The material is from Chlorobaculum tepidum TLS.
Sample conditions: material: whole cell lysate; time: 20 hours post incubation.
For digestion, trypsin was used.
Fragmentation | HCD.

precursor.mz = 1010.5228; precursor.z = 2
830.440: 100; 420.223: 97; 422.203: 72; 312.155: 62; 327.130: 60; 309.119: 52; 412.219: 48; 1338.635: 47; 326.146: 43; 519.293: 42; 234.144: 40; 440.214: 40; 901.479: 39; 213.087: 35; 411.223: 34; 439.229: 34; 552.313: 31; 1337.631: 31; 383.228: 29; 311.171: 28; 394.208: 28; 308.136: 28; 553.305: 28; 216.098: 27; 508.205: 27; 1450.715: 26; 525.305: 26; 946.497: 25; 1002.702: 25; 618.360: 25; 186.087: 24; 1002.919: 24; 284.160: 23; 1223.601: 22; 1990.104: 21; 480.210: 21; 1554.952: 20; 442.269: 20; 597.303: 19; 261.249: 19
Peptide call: QGGTLLIN[Deamidated]SAYAPDVVWSK
Estimated confidence: 55%
Precursor neutral mass: 2019.031 Da
Peak assignments: b2+ 186.087; internal PD 213.087; internal GGT 216.098; y2+ 234.144; internal PDV 312.155; b4-H2O+ 326.146; b4-NH3+ 327.130; internal PDVV 411.223; y3+ 420.223; b5-H2O+ 439.229; b5-NH3+ 440.214; y4+ 519.293; b6-H2O+ 552.313; internal PDVVW 597.303; y5+ 618.360; y7+ 830.440; y8+ 901.479; y18++ 946.497; y12+ 1337.631; y12+ M+1 1338.635; y13+ 1450.715